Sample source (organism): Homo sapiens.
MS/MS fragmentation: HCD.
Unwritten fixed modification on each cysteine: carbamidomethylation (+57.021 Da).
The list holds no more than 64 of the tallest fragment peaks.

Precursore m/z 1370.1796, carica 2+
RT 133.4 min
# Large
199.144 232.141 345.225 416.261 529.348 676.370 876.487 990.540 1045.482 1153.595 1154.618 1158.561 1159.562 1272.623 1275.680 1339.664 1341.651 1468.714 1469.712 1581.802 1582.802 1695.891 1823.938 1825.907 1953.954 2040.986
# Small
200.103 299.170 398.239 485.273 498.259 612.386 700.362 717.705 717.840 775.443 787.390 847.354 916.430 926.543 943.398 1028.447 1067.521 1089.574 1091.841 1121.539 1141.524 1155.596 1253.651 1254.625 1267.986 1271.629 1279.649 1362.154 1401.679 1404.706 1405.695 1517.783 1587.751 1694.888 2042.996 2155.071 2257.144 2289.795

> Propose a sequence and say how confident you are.
1) VVAQSTNSEEIIEGEYNTVM(+15.99)LAIGR (very strong)

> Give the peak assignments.
y2 232.141 | y14 isotope 1582.802 | y13 isotope 1469.712 | y12 1339.664 | y13 1468.714 | y14 1581.802 | y4 416.261 | y3 345.225 | y6 676.370 | y10 1153.595 | b11 isotope 1159.562 | b11 1158.561 | y9 990.540 | y15 isotope 1695.891 | b10 1045.482 | y8 876.487 | y16 1823.938 | b2 199.144 | y5 529.348 | y15 1694.888 | b12 1271.629 | b10-NH3 1028.447 | y7 775.443 | int. AQ 200.103 | b4 398.239 | y13-CH4SO 1404.706 | y6-CH4SO 612.386 | b12-H2O 1253.651 | b8 787.390 | b9 916.430 | y9-CH4SO 926.543 | b7 700.362 | b12-NH3 1254.625 | b5 485.273 | b11-NH3 1141.524 | int. VAQ 299.170